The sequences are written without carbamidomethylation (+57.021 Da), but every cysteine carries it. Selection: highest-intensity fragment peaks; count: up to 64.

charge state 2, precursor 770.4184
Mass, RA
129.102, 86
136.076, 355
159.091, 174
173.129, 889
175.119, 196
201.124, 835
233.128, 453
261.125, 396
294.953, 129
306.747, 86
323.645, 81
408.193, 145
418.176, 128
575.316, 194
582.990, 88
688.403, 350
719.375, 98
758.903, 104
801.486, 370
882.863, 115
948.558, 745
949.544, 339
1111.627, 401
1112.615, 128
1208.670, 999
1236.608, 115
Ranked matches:
1. SLMPYFLLTQ[+0.9840]AVR, 95%
Chemical formula: C72H114N16O19S
Calculated mass: 1538.8167 Da
Cleavages seen: 8 of 12
From protein: 26S proteasome non-ATPase regulatory subunit 3 (PSMD3, O43242)
Neutral mass: 1538.822 Da
Order not shown by the fragments: S1-L2, T9-V12
Matched peaks: [(136.076, "Y immonium"), (173.129, "a2"), (175.119, "y1"), (201.124, "b2"), (233.128, "int(PY-CO)"), (261.125, "int(PY)"), (408.193, "int(PYF)"), (575.316, "y5"), (688.403, "y6"), (801.486, "y7"), (948.558, "y8"), (1111.627, "y9"), (1208.670, "y10")]

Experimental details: Species sampled: Homo sapiens. The study quantifies dehydroalanine and dehydrobutyrine modifications on human lens proteins as a function of donor age and age-related nuclear cataract. Lenses from donors of different age groups, with or without cataract, were dissected into regions and fractionated by solubility before label-free proteomics. Experimental condition: material: lens fiber cells; extract: urea-insoluble fraction; lens region: cortex. Peptides were produced with trypsin as the protease. Tandem mass spectra were obtained on Q Exactive by means of HCD fragmentation.